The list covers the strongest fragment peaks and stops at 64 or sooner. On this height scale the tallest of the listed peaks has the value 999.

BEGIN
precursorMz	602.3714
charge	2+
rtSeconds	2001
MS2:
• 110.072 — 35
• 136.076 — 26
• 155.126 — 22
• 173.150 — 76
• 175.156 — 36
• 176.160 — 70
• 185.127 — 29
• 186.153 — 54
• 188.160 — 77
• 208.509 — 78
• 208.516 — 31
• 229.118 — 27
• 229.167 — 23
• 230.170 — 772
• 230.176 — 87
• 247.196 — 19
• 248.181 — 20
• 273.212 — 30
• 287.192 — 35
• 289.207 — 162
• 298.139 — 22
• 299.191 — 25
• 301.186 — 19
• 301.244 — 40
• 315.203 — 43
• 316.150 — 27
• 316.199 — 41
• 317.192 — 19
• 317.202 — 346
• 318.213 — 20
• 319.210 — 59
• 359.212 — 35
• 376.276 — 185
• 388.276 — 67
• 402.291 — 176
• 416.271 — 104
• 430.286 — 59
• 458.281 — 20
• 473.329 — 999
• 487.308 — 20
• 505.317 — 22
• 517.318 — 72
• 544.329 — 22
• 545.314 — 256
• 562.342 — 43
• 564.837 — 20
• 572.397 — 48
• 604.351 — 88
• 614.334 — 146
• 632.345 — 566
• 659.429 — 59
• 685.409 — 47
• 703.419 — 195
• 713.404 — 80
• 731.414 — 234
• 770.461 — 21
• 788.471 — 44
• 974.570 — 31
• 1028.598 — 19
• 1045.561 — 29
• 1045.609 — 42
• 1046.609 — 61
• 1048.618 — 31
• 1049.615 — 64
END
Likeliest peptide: [+229.1629]-SVESVPK[+229.1629]
Confidence: 0.99
PTMs: a TMT 6/10/11-plex tag on the N-terminus and a TMT 6/10/11-plex tag on K7; Monoisotopic mass: 1202.7276 Da; Mass error: +0.5 ppm; Explained intensity: 72%; Cleavages seen: 6 of 6; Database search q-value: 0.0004; From protein: Alcohol dehydrogenase class-3 (ADH5, P11766); Position in protein: 324-330; Order not fixed by the main ion series: none
Fragment matches: 229.118 = internal VE | 230.170 = intact tag | 289.207 = a1 | 298.139 = internal VES-H2O | 316.150 = internal VES | 317.202 = b1 | 376.276 = y1 | 388.276 = a2 | 416.271 = b2 | 473.329 = y2 | 517.318 = a3 | 545.314 = b3 | 572.397 = y3 | 604.351 = a4 | 614.334 = b4-H2O | 632.345 = b4 | 659.429 = y4 | 703.419 = a5 | 713.404 = b5-H2O | 731.414 = b5 | 770.461 = y5-H2O | 788.471 = y5

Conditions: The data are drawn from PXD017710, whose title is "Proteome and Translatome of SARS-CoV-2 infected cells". The sample was taken from Homo sapiens. Digestion was done with trypsin. Recorded with HCD fragmentation (instrument: Q Exactive HF).